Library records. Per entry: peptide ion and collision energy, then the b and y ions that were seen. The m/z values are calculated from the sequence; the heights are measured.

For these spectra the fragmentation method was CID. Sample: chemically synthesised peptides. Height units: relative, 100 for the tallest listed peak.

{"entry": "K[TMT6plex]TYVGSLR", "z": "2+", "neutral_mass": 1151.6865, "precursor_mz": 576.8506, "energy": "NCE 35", "peak_mz": [175.119, 216.632, 266.166, 288.203, 347.698, 361.226, 375.235, 389.737, 398.222, 432.257, 433.253, 459.313, 489.795, 531.325, 622.376, 694.388, 721.445, 778.466, 795.436, 865.498, 978.582], "I": [48, 2, 3, 17, 3, 11, 35, 11, 14, 21, 16, 40, 9, 36, 50, 37, 84, 94, 28, 66, 100], "ann": ["y1", "y4++", "y5++", "y2", "y6++", "b4++", "y3", "b5++", "y7++", "y4", "b6++", "b2", "b7++", "y5", "b3", "y6", "b4", "b5", "y7", "b6", "b7"]}

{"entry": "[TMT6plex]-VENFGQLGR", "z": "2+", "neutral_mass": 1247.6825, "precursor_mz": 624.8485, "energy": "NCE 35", "peak_mz": [175.119, 232.140, 329.239, 339.190, 345.224, 458.281, 460.733, 473.283, 530.305, 572.324, 677.373, 719.393, 776.414, 791.416, 904.473, 920.458, 1017.557, 1074.578], "I": [3, 5, 46, 1, 10, 65, 2, 5, 28, 49, 24, 45, 28, 72, 100, 91, 37, 45], "ann": ["y1", "y2", "b1", "y6++", "y3", "b2", "y8++", "y4", "y5", "b3", "y6", "b4", "b5", "y7", "b6", "y8", "b7", "b8"]}

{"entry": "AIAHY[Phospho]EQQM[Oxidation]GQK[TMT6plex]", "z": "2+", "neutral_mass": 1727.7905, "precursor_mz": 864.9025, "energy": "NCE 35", "peak_mz": [256.166, 376.276, 393.224, 447.181, 504.334, 511.211, 547.279, 561.356, 584.728, 636.254, 668.794, 677.268, 708.391, 737.323, 765.297, 772.842, 829.384, 836.450, 893.355, 964.508, 1021.414, 1093.551, 1168.449, 1225.471, 1336.581, 1353.529, 1473.640], "I": [1, 30, 11, 1, 8, 2, 2, 50, 2, 40, 5, 4, 29, 100, 32, 72, 25, 39, 20, 19, 23, 33, 19, 5, 23, 24, 2], "ann": ["b3", "y1", "b4", "b7++", "y2", "b8++", "y7++", "y3", "b9++", "b5", "y8++", "b11++", "y4", "y9++", "b6", "y10++", "y11++", "y5", "b7", "y6", "b8", "y7", "b9", "b10", "y8", "b11", "y9"]}

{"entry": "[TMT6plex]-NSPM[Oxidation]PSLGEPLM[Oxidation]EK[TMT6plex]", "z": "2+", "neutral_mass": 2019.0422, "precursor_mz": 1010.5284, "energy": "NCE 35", "peak_mz": [376.276, 431.245, 675.333, 795.409, 862.491, 972.502, 1048.555, 1158.566, 1345.724, 1589.812], "I": [14, 43, 29, 14, 100, 29, 43, 71, 43, 29], "ann": ["y1", "b2", "b4", "y12++", "y5", "b7", "y7", "b9", "y10", "y12"]}

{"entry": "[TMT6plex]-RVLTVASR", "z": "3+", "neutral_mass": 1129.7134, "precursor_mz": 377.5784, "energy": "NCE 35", "peak_mz": [131.579, 175.119, 193.639, 216.632, 243.174, 262.151, 267.156, 299.716, 323.698, 333.188, 350.239, 373.232, 386.271, 399.774, 432.257, 435.292, 478.808, 485.340, 533.304, 598.424, 646.388, 745.457, 798.540, 869.577], "I": [9, 38, 31, 4, 9, 18, 4, 22, 7, 89, 31, 4, 13, 20, 62, 87, 100, 22, 51, 7, 13, 7, 2, 2], "ann": ["y2++", "y1", "b1++", "y4++", "b2++", "y2", "y5++", "b3++", "y6++", "y3", "b4++", "y7++", "b1", "b5++", "y4", "b6++", "b7++", "b2", "y5", "b3", "y6", "y7", "b5", "b6"]}

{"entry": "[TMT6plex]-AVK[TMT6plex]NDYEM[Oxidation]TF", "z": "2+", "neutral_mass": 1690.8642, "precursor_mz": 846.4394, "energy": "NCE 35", "peak_mz": [301.207, 400.276, 414.169, 493.805, 543.212, 575.337, 639.858, 706.275, 713.376, 757.534, 763.900, 821.302, 871.577, 935.345, 986.604, 1149.667, 1278.709, 1292.603, 1391.671], "I": [7, 5, 3, 100, 1, 7, 53, 8, 36, 6, 39, 2, 3, 1, 34, 5, 8, 5, 4], "ann": ["b1", "b2", "y3", "b5++", "y4", "b6++", "b7++", "y5", "b8++", "b3", "b9++", "y6", "b4", "y7", "b5", "b6", "b7", "y8", "y9"]}

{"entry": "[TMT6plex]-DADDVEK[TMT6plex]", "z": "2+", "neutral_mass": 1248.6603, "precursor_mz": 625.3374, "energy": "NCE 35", "peak_mz": [345.197, 376.276, 416.234, 453.243, 505.318, 531.261, 604.387, 646.288, 719.414, 745.357, 834.441, 874.399, 905.478], "I": [21, 35, 8, 3, 14, 69, 100, 91, 57, 11, 12, 28, 22], "ann": ["b1", "y1", "b2", "y6++", "y2", "b3", "y3", "b4", "y4", "b5", "y5", "b6", "y6"]}

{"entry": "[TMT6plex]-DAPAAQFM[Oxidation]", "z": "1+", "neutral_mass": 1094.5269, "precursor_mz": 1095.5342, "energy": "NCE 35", "peak_mz": [345.197, 416.234, 441.180, 512.217, 513.287, 584.324, 655.361, 680.307, 751.344, 783.420, 930.488], "I": [10, 20, 2, 2, 5, 23, 41, 34, 29, 82, 100], "ann": ["b1", "b2", "y3", "y4", "b3", "b4", "b5", "y6", "y7", "b6", "b7"]}